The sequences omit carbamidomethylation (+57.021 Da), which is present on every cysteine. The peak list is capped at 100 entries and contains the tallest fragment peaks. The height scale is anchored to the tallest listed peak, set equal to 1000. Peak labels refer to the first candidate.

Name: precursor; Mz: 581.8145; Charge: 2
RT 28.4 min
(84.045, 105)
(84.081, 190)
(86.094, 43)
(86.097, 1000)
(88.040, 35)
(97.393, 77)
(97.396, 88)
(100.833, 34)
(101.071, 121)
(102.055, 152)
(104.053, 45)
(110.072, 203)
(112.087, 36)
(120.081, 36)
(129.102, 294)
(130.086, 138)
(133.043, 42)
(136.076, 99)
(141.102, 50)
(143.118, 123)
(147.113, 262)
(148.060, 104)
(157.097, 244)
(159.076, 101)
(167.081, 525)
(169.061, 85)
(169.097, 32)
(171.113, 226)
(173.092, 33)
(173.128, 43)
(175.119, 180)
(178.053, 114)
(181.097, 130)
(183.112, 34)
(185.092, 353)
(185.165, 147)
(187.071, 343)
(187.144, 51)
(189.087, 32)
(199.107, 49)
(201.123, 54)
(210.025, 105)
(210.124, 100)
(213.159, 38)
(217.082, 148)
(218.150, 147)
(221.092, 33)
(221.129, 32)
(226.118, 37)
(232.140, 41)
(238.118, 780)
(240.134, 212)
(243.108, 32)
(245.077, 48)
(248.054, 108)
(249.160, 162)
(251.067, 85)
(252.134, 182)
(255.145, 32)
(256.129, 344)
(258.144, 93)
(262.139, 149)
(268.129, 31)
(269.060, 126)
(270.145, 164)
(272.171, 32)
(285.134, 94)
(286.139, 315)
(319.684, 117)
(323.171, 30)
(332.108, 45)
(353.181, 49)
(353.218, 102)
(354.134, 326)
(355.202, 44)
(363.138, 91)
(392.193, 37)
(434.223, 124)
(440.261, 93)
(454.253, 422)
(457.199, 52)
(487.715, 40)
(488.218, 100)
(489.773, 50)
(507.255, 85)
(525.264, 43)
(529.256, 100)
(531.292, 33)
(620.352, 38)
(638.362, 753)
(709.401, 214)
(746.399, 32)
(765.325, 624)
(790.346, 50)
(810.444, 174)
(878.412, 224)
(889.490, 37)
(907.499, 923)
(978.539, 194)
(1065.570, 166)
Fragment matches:
112.09  immonium R-NH3
157.10  a2+
167.08  b2-H2O+
175.12  y1+
185.09  b2+
238.12  b3-H2O+
252.13  int(APT-H2O)
255.15  y2-NH3+
256.13  b3+
270.15  int(APT)
272.17  y2+
319.68  y6++
353.18  b4+
355.20  y7++
440.26  y4+
454.25  y9++
489.77  y10++
507.26  b6-H2O+
525.26  b6+
620.35  y6-H2O+
638.36  y6+
709.40  y7+
810.44  y8+
889.49  y9-H2O+
907.50  y9+
978.54  y10+
1065.57  y11+
ID: PSAPTAPTPAPR, 99%
Formula: C51H83N15O16 | Calculated monoisotopic mass: 1161.6142 Da | Mass error: +0.2 ppm | Cleavages seen: 9 of 11 | Organism: Porites lobata | Stretches of unproven order: P7-T8, P9-A10

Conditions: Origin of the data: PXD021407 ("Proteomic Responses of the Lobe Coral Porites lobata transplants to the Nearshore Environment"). The sample originates from Porites lobata. Recorded for this sample: material: coral fragment; extract: host S9 post-mitochondrial protein fraction, tryptic digest. Cleaved with trypsin. MS2 spectra: HCD, acquired on Q Exactive.